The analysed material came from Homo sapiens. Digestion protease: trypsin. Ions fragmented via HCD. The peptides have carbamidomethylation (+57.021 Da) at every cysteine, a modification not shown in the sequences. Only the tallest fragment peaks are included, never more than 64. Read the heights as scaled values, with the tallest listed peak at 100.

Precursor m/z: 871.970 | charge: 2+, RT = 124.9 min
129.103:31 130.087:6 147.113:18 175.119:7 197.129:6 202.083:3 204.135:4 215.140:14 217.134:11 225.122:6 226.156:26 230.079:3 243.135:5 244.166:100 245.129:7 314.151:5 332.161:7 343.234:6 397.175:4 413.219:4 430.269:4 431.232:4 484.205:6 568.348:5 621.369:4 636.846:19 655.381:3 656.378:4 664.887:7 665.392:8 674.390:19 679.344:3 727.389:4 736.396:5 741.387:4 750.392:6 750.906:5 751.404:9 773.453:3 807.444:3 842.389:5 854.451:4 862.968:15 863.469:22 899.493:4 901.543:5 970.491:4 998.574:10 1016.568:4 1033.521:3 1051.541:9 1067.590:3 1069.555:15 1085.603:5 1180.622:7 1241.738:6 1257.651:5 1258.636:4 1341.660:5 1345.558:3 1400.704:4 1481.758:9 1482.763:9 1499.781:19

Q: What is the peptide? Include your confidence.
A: ELGDSPKDKVPFSVPK, probability 99%

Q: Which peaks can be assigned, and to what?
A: 244.166 y(2) | 129.103 y(1)-H2O | 226.156 y(2)-H2O | 863.469 precursor-NH3++ | 674.390 y(6) | 1499.781 b(14) | 147.113 y(1) | 862.968 precursor-H2O++ | 1069.555 b(10) | 215.140 a(2) | 217.134 internal PF-CO | 998.574 y(9)-H2O | 1051.541 b(10)-H2O | 1482.763 b(14)-NH3 | 751.404 y(14)++ 13C | 1481.758 b(14)-H2O | 665.392 y(12)++ 13C | 664.887 y(12)++ | 332.161 internal PFS | 245.129 internal PF | 484.205 b(5)-H2O | 1241.738 y(11) | 343.234 y(3) | 197.129 internal VP | 225.122 b(2)-H2O | 130.087 y(1)-NH3 | 750.392 b(14)++ | 842.389 b(8) | 314.151 internal PFS-H2O | 750.906 y(14)++ | 901.543 y(8) | 243.135 b(2) | 568.348 internal PKDKV | 970.491 b(9) | 621.369 y(11)++ | 397.175 b(4)-H2O | 1400.704 b(13) | 741.387 b(14)-H2O++ | 431.232 internal VPFS | 430.269 y(4) | 1016.568 y(9) | 656.378 y(6)-H2O | 807.444 y(15)++ | 773.453 y(7)

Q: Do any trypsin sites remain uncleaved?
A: Missed sites: 2, after K7 and K9.